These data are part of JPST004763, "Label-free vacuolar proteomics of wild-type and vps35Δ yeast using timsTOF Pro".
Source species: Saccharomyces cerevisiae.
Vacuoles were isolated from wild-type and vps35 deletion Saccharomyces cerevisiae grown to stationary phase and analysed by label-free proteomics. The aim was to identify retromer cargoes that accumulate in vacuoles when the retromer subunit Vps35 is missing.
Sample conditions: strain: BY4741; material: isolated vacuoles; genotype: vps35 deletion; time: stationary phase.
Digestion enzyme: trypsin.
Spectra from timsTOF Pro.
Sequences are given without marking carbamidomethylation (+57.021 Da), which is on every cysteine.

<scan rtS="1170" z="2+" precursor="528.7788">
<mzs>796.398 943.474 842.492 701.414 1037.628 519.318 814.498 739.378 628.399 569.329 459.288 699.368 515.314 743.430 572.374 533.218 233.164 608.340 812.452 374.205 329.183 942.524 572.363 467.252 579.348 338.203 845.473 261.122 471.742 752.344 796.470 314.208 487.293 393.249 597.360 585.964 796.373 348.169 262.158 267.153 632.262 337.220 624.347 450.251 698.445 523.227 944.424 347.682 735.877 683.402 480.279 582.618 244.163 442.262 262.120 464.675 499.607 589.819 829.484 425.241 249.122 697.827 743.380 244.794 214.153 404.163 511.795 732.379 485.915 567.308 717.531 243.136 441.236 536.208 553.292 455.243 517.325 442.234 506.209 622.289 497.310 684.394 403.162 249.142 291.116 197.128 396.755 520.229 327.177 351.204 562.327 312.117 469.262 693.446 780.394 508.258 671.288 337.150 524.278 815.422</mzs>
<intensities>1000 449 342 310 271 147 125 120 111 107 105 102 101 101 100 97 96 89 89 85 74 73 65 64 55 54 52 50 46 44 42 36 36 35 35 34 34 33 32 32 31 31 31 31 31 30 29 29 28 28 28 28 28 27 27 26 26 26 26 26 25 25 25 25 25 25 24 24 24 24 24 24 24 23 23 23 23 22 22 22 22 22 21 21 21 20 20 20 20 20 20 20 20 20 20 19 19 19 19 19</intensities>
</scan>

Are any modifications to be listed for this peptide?
No modification to report.

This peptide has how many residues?
9 residues.

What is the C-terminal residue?
K, that is, lysine.

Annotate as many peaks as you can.
* 393.249 = y3 +FVK
* 608.340 = y5 +NT
* 739.378 = y6 +M
* 796.398 = y7 +G
* 943.474 = y8 +F
* 233.164 = a2
* 404.163 = internal-GMNT

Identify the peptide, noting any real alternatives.
IFGMNTFVK 98%
Probably mixed in: QLIELLQAK [z=2] - y5 572.374, b5 597.360, y6 701.414, y7 814.498